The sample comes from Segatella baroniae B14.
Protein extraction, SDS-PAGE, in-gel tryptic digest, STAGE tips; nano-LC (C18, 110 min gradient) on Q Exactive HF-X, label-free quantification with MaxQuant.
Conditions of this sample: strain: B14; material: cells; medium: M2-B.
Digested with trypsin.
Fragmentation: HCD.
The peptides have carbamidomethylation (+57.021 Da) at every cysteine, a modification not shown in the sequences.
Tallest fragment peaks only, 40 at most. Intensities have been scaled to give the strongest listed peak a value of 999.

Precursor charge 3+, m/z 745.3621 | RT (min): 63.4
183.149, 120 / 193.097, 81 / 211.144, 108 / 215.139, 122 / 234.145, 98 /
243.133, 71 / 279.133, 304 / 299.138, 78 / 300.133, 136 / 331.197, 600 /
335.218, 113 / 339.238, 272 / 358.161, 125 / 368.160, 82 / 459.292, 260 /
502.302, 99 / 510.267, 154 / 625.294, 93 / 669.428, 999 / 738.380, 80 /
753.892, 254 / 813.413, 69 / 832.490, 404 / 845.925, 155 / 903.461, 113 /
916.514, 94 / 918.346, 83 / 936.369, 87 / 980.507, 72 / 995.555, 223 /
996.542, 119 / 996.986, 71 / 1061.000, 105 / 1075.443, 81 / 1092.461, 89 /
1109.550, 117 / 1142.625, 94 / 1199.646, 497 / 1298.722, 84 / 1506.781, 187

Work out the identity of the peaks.
234.145 = y2; 331.197 = y3; 459.292 = y4; 669.428 = y6; 335.218 = y6²⁺; 832.490 = y7; 995.555 = y8; 1142.625 = y9; 1199.646 = y10; 1298.722 = y11; 1061.000 = y19²⁺; 936.369 = b9; 1092.461 = b11; 183.149 = internal PI-CO; 211.144 = internal PI; 339.238 = internal PIK; 368.160 = internal GFY; 502.302 = internal YPIK

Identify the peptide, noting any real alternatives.
1) IGYDDNGNSVGFYYPIKPSK, probability 99%

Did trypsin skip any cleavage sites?
Missed sites: 0.